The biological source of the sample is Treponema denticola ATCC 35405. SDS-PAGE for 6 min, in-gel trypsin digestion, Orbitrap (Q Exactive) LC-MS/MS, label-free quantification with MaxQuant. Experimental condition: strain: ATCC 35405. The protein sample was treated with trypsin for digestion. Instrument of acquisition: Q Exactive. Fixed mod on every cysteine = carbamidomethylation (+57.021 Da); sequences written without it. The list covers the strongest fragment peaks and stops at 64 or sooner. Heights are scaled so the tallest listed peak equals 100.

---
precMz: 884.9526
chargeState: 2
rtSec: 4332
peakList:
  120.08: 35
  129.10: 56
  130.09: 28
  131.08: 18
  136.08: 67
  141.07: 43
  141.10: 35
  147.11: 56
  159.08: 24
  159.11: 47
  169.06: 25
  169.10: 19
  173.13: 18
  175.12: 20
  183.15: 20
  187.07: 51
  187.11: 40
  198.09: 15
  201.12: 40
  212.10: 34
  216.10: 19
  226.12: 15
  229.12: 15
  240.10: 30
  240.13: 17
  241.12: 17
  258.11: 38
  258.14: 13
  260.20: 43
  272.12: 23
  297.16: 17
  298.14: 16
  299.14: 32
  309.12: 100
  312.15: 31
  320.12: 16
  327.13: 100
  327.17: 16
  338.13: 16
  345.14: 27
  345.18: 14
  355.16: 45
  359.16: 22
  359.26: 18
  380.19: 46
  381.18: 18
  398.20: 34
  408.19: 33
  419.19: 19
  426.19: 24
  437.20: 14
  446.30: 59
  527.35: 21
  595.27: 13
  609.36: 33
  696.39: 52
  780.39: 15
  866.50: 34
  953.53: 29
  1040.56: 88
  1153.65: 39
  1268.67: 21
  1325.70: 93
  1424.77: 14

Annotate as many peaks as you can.
129.10: y1-H2O+
130.09: y1-NH3+
136.08: immonium Y
147.11: y1+
159.08: a2+
159.11: int. SV-CO
169.06: b2-H2O+
169.10: int. SV-H2O
173.13: int. IS-CO
187.07: b2+
187.11: int. SV
198.09: int. GAS-H2O
201.12: int. IS
216.10: int. GAS
229.12: int. DI
240.10: b3-H2O+
240.13: int. ASV-H2O
258.11: b3+
258.14: int. ASV
260.20: y2+
272.12: int. VGD
320.12: int. SYS-H2O
327.13: b4-H2O+
338.13: int. SYS
345.14: b4+
345.18: int. ISSG
359.16: int. SVGD
359.26: y3+
437.20: int. SYSV
446.30: y4+
609.36: y5+
696.39: y6+
866.50: y8+
953.53: y9+
1040.56: y10+
1153.65: y11+
1268.67: y12+
1325.70: y13+
1424.77: y14+

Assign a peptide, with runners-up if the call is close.
1. EGASVGDISSGLSYSVIK - 0.99

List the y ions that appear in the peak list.
y1, y2, y3, y4, y5, y6, y8, y9, y10, y11, y12, y13 and y14.

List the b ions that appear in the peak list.
b2, b3 and b4.